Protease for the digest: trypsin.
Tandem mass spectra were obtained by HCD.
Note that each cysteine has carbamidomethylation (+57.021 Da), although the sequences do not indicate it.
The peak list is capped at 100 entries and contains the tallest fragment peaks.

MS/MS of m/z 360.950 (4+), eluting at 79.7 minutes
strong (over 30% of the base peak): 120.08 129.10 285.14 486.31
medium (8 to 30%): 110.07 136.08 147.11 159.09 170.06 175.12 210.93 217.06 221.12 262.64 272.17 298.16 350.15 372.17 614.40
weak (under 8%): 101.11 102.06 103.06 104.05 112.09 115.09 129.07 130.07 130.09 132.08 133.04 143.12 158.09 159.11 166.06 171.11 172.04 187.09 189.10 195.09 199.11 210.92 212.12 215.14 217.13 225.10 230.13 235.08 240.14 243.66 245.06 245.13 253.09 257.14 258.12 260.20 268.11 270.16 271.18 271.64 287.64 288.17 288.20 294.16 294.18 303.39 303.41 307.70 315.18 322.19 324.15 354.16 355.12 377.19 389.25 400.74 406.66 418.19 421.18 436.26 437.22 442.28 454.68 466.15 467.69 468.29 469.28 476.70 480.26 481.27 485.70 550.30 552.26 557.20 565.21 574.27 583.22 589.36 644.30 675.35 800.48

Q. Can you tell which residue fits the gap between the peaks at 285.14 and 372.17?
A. The gap equals 87.03 and corresponds to serine (S), which has a residue mass of 87.03.

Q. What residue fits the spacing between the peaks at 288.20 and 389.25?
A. The spacing of 101.05 matches threonine (T), whose residue mass is 101.05.

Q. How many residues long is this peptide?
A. Number of residues: 12.

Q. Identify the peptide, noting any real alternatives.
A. FHSPTAWKPTIR (confidence 99%)

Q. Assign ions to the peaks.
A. 486.31 y4; 120.08 Imm-F; 285.14 b2; 614.40 y5; 372.17 b3; 110.07 Imm-H; 159.09 Imm-W; 175.12 y1; 225.10 internal-HS; 468.29 y4-H2O; 230.13 internal-AW-CO; 258.12 internal-AW; 389.25 y3; 436.26 y7^2; 307.70 y5^2; 315.18 internal-WK; 288.20 y2; 257.14 a2; 800.48 y6; 552.26 b5-H2O; 243.66 y4^2; 469.28 y4-NH3; 171.11 internal-PT-CO; 400.74 y6^2; 158.09 y1-NH3; 215.14 internal-TI; 354.16 b3-H2O; 101.11 Imm-K; 199.11 internal-PT; 112.09 Imm-R-NH3; 271.18 y2-NH3

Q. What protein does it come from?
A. Phosphatidylserine decarboxylase proenzyme, mitochondrial (CG5991-RB, C6TPB6), residues 292 to 303; it is shared, with other genes numbering 1.

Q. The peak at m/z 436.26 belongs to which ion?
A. That peak, m/z 436.26, is y7^2: the last 7 residues (AWKPTIR), charge 2+.